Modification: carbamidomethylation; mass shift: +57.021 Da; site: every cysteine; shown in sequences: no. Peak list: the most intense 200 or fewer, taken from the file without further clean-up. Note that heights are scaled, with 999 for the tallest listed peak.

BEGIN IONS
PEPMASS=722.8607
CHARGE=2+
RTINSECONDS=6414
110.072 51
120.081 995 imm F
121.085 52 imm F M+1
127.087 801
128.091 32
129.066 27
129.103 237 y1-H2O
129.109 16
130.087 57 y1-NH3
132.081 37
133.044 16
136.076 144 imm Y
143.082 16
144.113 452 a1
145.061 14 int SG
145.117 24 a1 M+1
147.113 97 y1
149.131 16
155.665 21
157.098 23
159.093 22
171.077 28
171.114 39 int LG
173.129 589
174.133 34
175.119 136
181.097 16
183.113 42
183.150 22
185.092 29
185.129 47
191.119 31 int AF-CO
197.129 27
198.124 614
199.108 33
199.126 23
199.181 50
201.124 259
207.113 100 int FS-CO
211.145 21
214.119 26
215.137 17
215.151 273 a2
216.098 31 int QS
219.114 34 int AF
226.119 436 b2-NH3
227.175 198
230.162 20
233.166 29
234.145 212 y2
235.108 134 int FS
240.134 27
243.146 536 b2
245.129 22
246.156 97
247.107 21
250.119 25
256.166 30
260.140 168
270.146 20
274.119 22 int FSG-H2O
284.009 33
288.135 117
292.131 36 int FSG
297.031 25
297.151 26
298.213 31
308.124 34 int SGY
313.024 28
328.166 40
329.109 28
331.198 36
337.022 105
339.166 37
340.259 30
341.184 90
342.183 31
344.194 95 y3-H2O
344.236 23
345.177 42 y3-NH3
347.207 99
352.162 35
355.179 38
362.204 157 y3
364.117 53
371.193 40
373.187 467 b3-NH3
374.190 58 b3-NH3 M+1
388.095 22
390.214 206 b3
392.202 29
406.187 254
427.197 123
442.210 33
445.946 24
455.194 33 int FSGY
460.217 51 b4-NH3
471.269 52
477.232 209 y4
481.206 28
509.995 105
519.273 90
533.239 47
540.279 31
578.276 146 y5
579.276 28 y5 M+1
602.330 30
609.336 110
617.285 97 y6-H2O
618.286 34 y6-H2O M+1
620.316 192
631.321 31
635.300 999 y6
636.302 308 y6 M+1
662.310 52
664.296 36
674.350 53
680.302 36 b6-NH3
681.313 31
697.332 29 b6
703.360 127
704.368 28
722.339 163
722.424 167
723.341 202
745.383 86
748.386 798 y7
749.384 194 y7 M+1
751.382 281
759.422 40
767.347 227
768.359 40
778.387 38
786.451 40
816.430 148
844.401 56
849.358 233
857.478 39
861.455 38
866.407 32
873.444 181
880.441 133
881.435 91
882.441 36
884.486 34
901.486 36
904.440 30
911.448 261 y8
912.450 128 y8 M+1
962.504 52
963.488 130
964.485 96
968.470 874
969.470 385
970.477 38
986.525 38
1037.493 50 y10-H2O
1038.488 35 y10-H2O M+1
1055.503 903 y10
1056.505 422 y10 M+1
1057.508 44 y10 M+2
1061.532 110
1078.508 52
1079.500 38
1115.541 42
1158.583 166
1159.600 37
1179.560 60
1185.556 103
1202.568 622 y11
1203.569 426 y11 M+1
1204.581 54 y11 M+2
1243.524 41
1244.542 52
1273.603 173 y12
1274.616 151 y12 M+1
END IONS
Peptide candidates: {"K(carb)AFSGYLGTDQSK": "uncertain", "(carb)-KAFSGYLGTDQSK": "outside chance"}
Precursor neutral mass: 1443.707 Da

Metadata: organism=Homo sapiens. Sample conditions: strain: HEK293T; material: cells; method: Q Exactive, data-dependent MS/MS. Enzyme used for proteolysis: trypsin. Peptide fragmentation: HCD.